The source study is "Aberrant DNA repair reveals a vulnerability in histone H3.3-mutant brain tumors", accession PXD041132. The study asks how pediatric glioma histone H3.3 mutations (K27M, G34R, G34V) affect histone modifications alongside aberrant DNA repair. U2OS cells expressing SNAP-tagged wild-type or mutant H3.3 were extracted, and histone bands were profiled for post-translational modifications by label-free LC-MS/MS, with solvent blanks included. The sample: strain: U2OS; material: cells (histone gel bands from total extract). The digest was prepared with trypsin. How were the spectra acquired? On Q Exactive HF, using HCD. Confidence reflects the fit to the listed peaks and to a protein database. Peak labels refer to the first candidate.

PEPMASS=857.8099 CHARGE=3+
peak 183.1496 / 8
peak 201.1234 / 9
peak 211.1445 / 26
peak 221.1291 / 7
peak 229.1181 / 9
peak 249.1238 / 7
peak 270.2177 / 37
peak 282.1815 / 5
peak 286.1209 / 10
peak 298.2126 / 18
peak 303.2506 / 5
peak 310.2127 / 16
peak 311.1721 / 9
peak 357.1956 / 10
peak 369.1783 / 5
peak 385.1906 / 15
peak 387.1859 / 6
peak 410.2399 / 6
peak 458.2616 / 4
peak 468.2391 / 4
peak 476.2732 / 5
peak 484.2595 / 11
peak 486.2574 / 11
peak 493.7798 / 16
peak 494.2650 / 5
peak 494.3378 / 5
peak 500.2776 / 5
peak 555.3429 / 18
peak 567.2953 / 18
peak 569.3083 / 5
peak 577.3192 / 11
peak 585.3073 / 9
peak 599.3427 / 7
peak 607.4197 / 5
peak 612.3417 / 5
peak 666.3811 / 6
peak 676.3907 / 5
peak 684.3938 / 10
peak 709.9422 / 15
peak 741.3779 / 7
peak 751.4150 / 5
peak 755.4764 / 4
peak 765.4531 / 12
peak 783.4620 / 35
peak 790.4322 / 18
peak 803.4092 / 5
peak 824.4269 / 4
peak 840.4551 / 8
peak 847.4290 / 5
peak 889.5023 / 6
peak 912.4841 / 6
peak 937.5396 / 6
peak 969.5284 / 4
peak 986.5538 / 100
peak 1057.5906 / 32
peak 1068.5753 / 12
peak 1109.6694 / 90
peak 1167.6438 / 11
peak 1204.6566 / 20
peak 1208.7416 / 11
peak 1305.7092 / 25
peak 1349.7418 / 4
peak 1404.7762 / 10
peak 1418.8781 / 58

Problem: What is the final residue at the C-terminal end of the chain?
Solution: Lysine [K].

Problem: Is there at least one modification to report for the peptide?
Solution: Yes, the peptide bears propionylation on K7.

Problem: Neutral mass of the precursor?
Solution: Subtract 1.00728 from the m/z and multiply the result by 3: 2570.408 Da.

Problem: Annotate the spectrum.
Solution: 986.5538 [y_9+]; 270.2177 [internal LK(+56.03)-CO]; 783.4620 [b_7+]; 1057.5906 [y_10+]; 1305.7092 [y_12+]; 1204.6566 [y_11+]; 790.4322 [y_7+]; 298.2126 [internal LK(+56.03)]; 493.7798 [y_9++]; 385.1906 [internal PGMV]; 765.4531 [b_7-H2O+]; 1068.5753 [b_10+]; 577.3192 [y_5+]; 1167.6438 [b_11+]; 484.2595 [internal PGMVV]; 486.2574 [b_5+]; 684.3938 [b_13++]; 1404.7762 [y_13+]; 286.1209 [internal PGM]; 585.3073 [internal PGMVVT]; 229.1181 [b_2+]; 201.1234 [a_2+]; 311.1721 [internal PVN]; 249.1238 [internal TF]; 221.1291 [internal TF-CO]; 599.3427 [b_6+]; 889.5023 [y_8+]; 410.2399 [internal PVNV]; 937.5396 [b_9+]; 387.1859 [b_4+]; 476.2732 [y_4+]; 369.1783 [b_4-H2O+]; 676.3907 [y_6+]; 494.3378 [internal VLK(+56.03)P]; 282.1815 [internal K(+56.03)P]; 969.5284 [y_9-NH3+]; 1349.7418 [b_13-H2O+]; 458.2616 [y_4-H2O+]

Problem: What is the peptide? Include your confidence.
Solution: VETGVLK(+56.03)PGMVVTFAPVNVTTEVK (90%)

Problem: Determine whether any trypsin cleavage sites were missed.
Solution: The peptide contains none.